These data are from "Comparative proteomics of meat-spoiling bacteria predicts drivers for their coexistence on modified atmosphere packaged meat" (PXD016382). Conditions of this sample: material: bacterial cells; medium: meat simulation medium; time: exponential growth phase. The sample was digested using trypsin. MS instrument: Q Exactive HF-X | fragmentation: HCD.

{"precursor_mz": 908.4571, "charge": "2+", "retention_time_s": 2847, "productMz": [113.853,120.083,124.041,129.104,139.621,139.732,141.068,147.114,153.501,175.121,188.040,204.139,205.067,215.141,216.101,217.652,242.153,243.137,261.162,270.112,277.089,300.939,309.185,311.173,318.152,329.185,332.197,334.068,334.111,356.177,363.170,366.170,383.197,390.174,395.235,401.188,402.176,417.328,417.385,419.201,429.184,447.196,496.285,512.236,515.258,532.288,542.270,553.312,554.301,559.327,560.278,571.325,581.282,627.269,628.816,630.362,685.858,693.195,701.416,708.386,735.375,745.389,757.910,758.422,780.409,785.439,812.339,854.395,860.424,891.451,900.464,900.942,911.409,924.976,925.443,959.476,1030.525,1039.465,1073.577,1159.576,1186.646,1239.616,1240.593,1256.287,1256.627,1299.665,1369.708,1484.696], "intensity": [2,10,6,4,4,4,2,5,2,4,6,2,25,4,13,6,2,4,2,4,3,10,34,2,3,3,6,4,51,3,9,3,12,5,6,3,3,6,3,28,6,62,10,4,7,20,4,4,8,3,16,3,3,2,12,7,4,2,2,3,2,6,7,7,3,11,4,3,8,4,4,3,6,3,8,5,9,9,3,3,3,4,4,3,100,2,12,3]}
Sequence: GM(+15.99)EIIPEAVDDANINAK
Match probability: 99%
Modifications: oxidation on M2; Molecular formula: C76H126N20O29S; Matched intensity: 61%; Backbone bonds with an ion: 13 of 16
Peak assignments:
129.104,y1-H2O
141.068,b2-CH4SO
147.114,y1
205.067,b2
215.141,internal EI-CO
243.137,internal EI
270.112,b3-CH4SO
277.089,internal M(+15.99)E
332.197,y3
334.111,b3
383.197,b4-CH4SO
390.174,internal M(+15.99)EI
419.201,a4
429.184,b4-H2O
447.196,b4
496.285,b5-CH4SO
532.288,a5
542.270,b5-H2O
559.327,y5
560.278,b5
627.269,internal PEAVDD
628.816,y12 2+
630.362,y6
745.389,y7
860.424,y8
959.476,y9
1030.525,y10
1159.576,y11
1239.616,y12-NH3
1256.627,y12
1369.708,y13
1484.696,b14